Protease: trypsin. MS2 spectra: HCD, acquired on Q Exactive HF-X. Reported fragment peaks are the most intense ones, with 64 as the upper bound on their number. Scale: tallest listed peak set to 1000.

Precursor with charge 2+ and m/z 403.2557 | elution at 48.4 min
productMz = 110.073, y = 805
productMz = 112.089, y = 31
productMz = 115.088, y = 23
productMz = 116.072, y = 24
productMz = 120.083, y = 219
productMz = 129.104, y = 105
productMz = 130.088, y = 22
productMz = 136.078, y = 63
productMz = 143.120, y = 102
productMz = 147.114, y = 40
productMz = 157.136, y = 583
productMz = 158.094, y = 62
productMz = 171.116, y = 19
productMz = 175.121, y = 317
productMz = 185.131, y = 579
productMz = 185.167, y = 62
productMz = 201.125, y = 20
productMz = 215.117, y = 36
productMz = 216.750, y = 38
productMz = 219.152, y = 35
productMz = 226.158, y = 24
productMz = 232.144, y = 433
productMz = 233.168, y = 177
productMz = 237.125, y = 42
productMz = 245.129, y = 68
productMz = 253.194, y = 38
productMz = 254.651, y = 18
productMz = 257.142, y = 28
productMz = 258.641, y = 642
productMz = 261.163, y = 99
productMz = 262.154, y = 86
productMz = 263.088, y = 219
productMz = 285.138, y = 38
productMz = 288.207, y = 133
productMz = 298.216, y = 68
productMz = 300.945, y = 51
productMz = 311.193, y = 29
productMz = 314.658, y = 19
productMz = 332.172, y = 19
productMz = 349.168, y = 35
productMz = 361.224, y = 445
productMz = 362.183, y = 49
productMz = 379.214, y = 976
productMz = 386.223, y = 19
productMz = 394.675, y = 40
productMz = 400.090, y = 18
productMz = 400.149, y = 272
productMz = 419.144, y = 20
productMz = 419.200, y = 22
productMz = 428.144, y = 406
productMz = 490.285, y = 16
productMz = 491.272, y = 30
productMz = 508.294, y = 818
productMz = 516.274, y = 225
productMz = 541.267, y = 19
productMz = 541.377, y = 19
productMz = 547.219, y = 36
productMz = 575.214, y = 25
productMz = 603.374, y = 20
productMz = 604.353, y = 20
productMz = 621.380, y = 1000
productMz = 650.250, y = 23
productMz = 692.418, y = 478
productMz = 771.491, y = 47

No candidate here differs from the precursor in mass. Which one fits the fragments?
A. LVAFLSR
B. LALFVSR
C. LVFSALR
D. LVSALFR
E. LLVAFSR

B

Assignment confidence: high, 99%
Peak annotations: 112.089 is immonium R-NH3, 120.083 is immonium F, 157.136 is a(2)+, 158.094 is y(1)-NH3+, 175.121 is y(1)+, 185.131 is b(2)+, 233.168 is internal LF-CO, 245.129 is y(2)-NH3+, 254.651 is y(4)++, 261.163 is internal LF, 262.154 is y(2)+, 298.216 is b(3)+, 311.193 is y(5)++, 361.224 is y(3)+, 490.285 is y(4)-H2O+, 491.272 is y(4)-NH3+, 508.294 is y(4)+, 603.374 is y(5)-H2O+, 604.353 is y(5)-NH3+, 621.380 is y(5)+, 692.418 is y(6)+